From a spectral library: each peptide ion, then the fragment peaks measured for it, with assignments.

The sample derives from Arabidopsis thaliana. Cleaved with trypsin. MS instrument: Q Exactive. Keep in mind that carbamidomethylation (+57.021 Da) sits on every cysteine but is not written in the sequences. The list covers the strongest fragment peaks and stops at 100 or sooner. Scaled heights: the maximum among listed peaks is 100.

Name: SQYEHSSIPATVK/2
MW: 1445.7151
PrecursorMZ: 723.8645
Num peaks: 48
105.066 38
110.072 46 H immonium
129.102 47 y1-H2O
130.086 44 y1-NH3
136.076 30 Y immonium
147.113 66 y1
169.097 13 internal PA
173.128 8
181.061 14
199.072 4 b2-NH3
216.098 95 b2
218.058 4
225.097 5 internal HS
240.133 5
246.181 25 y2
252.134 23 internal PAT-H2O
267.109 2 internal EH
270.145 26 internal PAT
331.143 2
347.230 16 y3
351.202 11
369.212 7 internal SIPA
379.162 15 b3
407.200 8
430.174 2 internal YEH
470.268 9 y9++
497.305 9 y5-H2O
515.318 100 y5
536.244 9
554.256 5
614.491 4
617.267 7 a5
645.256 14 b5
699.307 5
715.431 2 y7
717.314 4
732.294 18 b6
783.312 5
801.312 32 b7-H2O
802.464 26 y8
819.330 13 b7
914.403 42 b8-H2O
932.408 39 b8
939.518 15 y9
1068.567 5 y10
1100.500 2 b10
1183.543 2 b11-H2O
1231.604 5
Chance of being right: 99%